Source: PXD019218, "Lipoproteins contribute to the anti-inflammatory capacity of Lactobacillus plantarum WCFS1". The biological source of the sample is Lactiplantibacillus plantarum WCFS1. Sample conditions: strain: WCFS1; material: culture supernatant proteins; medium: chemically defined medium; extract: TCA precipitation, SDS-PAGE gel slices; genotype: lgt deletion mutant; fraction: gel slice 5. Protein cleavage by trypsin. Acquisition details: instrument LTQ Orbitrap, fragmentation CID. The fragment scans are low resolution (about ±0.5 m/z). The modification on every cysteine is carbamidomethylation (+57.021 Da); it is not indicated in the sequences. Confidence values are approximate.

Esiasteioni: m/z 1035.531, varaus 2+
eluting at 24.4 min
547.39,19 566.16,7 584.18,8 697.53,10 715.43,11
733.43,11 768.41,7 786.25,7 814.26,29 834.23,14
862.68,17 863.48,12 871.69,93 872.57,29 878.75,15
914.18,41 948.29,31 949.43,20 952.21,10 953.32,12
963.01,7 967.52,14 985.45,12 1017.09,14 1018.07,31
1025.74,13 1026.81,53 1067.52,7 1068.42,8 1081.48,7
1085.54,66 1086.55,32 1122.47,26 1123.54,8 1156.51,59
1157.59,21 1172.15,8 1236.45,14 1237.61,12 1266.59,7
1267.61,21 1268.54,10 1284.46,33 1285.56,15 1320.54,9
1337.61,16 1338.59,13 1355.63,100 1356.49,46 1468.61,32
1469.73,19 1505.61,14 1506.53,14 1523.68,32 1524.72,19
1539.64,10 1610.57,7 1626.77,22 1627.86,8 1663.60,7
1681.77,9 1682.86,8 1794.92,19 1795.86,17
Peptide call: AGDTVSAIAQAHNTSVSAIEK (0.99)
Monoisotopic mass: 2069.0389 Da | Matched intensity: 76% | Neutral mass: 2069.047 Da | Order not fixed by the main ion series: A1-V5, S15-V16, E20-K21
Annotation:
547.39,19(y5) 566.16,7(unassigned) 584.18,8(b7-H2O) 697.53,10(unassigned) 715.43,11(b8)
733.43,11(y7) 768.41,7(b9-H2O) 786.25,7(b9) 814.26,29(unassigned) 834.23,14(y8)
862.68,17(unassigned) 863.48,12(unassigned) 871.69,93(unassigned) 872.57,29(unassigned) 878.75,15(unassigned)
914.18,41(y18(2+) or b10) 948.29,31(y9) 949.43,20(y9 13C) 952.21,10(unassigned) 953.32,12(unassigned)
963.01,7(unassigned) 967.52,14(b11-H2O) 985.45,12(b11) 1017.09,14(unassigned) 1018.07,31(unassigned)
1025.74,13(unassigned) 1026.81,53(precursor-H2O(2+)) 1067.52,7(y10-H2O) 1068.42,8(y10-NH3) 1081.48,7(unassigned)
1085.54,66(y10) 1086.55,32(y10 13C) 1122.47,26(b12) 1123.54,8(b12 13C) 1156.51,59(y11)
1157.59,21(y11 13C) 1172.15,8(unassigned) 1236.45,14(b13) 1237.61,12(b13 13C) 1266.59,7(y12-H2O)
1267.61,21(y12-NH3) 1268.54,10(y12-NH3 13C) 1284.46,33(y12) 1285.56,15(y12 13C) 1320.54,9(b14-NH3)
1337.61,16(b14) 1338.59,13(b14 13C) 1355.63,100(y13) 1356.49,46(y13 13C) 1468.61,32(y14)
1469.73,19(y14 13C) 1505.61,14(b16-H2O) 1506.53,14(b16-NH3) 1523.68,32(b16) 1524.72,19(b16 13C)
1539.64,10(y15) 1610.57,7(b17) 1626.77,22(y16) 1627.86,8(y16 13C) 1663.60,7(b18-H2O)
1681.77,9(b18) 1682.86,8(b18 13C) 1794.92,19(b19) 1795.86,17(b19 13C)